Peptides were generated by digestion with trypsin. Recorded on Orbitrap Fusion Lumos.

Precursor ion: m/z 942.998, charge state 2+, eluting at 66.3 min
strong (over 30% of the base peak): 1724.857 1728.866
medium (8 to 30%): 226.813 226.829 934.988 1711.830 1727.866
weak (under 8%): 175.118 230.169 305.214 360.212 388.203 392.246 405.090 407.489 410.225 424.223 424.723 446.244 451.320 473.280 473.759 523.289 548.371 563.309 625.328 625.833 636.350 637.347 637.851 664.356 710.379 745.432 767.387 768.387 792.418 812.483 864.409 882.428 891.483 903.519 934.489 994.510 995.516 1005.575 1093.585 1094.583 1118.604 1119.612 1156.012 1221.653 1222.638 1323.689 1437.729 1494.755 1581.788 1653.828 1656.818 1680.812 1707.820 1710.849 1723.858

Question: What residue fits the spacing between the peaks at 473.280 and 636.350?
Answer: Measured gap 163.070 versus residue mass 163.063: a match to tyrosine (Y).

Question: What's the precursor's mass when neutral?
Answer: With 1.00728 as the proton mass, (m/z − 1.00728) × 2 = 1883.981 Da.

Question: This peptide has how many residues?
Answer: It has 15 residues.

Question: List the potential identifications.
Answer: [TMTpro]-SGNTQVLNMYGGLAR [99%]

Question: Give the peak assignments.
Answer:
175.12 → y1
305.21 → tag ion
392.25 → b1
473.28 → y5
563.31 → b3
636.35 → y6
664.36 → b4
767.39 → y7
792.42 → b5
864.41 → y8-NH3
891.48 → b6
934.49 → prec-NH3 2+
934.99 → prec-NH3 2+ isotope
994.51 → y9
1093.59 → y10
1094.58 → y10 isotope
1118.60 → b8
1119.61 → b8 isotope
1221.65 → y11
1710.85 → b14

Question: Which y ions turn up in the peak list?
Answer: y1, y5, y6, y7, y9, y10 and y11.

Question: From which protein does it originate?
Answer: Uncharacterized protein (Bd1874, Q6MLX9), residues 100 to 114.

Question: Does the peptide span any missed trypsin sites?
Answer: No missed cleavages.